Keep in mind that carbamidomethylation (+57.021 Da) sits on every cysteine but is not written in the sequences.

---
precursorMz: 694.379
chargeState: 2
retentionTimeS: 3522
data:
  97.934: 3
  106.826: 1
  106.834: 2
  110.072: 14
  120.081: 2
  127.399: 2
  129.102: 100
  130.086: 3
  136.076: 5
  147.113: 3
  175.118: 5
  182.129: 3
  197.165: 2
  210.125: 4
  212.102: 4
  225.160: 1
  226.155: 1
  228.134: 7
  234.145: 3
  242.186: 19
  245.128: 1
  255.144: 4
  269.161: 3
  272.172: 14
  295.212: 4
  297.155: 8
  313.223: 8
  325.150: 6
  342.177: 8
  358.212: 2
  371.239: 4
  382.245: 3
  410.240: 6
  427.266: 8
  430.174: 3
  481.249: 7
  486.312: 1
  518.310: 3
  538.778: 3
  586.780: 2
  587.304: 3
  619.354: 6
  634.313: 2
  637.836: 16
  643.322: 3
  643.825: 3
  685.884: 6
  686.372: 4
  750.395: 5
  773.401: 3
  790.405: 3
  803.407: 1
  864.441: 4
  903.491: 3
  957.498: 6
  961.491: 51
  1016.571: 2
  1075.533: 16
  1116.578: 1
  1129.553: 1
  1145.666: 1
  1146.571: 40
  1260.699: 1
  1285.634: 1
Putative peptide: LKANPNMTFVPR (confident, 99%)
PTMs: none; Chemical formula: C62H102N18O16S; Intensity explained: 49%; From protein: Alpha-1,4 glucan phosphorylase (NEMVEDRAFT_v1g246875, A7SR65); Position in protein: 542-553; Organism: Nematostella vectensis; Precursor neutral mass: 1386.743 Da; Specificity: one end was not made by the enzyme
Peak labels: imm. F = 120.081 | y1 = 175.118 | int(NP) = 212.102 | b2-NH3 = 225.160 | b2 = 242.186 | y2-NH3 = 255.144 | y2 = 272.172 | b3-H2O = 295.212 | b3 = 313.223 | y3 = 371.239 | b4-NH3 = 410.240 | b4 = 427.266 | y8++ = 481.249 | y4 = 518.310 | y5 = 619.354 | y11++ = 637.836 | y6 = 750.395 | y7 = 864.441 | y8 = 961.491 | y9 = 1075.533 | b10 = 1116.578 | y10-NH3 = 1129.553 | y10 = 1146.571

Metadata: organism=Nematostella vectensis. Enzymatic digestion was performed using trypsin. Instrument used: Q Exactive. Fragmentation used: HCD.